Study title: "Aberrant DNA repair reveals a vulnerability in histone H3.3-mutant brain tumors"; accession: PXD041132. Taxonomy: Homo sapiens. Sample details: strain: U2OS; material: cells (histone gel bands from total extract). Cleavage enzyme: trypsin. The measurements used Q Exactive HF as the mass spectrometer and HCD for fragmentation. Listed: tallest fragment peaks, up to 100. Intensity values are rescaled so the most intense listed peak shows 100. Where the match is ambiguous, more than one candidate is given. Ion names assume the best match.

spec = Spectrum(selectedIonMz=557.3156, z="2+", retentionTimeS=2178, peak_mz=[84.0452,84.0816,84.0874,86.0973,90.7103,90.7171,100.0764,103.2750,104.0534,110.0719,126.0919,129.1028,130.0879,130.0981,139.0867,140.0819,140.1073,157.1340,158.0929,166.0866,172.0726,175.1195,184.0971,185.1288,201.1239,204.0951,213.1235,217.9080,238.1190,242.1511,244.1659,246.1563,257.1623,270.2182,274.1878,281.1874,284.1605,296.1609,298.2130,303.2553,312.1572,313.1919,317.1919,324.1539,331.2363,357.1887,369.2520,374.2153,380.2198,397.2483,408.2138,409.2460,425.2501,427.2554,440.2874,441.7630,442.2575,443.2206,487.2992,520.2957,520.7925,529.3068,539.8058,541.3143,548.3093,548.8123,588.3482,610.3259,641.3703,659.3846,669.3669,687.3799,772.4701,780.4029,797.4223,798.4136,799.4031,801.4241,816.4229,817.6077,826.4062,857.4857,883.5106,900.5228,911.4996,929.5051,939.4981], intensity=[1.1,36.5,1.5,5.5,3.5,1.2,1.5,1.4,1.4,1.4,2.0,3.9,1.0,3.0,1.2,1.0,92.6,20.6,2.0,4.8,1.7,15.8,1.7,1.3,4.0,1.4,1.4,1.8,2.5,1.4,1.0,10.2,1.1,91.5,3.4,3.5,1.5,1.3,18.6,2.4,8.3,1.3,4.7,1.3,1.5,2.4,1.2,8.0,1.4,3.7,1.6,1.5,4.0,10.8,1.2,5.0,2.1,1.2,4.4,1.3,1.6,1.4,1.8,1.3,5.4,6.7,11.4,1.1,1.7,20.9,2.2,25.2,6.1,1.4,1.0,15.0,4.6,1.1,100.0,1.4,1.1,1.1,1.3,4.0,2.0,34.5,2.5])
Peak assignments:
175.1195 → y1
246.1563 → y2
374.2153 → y3
687.3799 → y5
816.4229 → y6
929.5051 → y7
298.2130 → b2
427.2554 → b3
158.0929 → y1-NH3
357.1887 → y3-NH3
541.3143 → y4-NH3
669.3669 → y5-H2O
798.4136 → y6-H2O
799.4031 → y6-NH3
911.4996 → y7-H2O
281.1874 → b2-NH3
409.2460 → b3-H2O
157.1340 → a1
270.2182 → a2
548.3093 → parent-H2O^2
84.0452 → Imm-E-H2O
86.0973 → Imm-L/I
548.8123 → parent-H2O^2 iso1
Candidate: K(+56.03)LEEK(+56.03)QAR
ID confidence: probable, 90%
Formula: C48H84N14O16 | Calculated monoisotopic mass: 1112.6190 Da | Precursor error: -2.1 ppm | Intensity explained: 57% | Backbone bonds with an ion: 6 of 7 | Protein: DDRGK domain-containing protein 1 (DDRGK1, Q96HY6) | Precursor neutral mass: 1112.617 Da | Residues the ladder does not order: E4-K5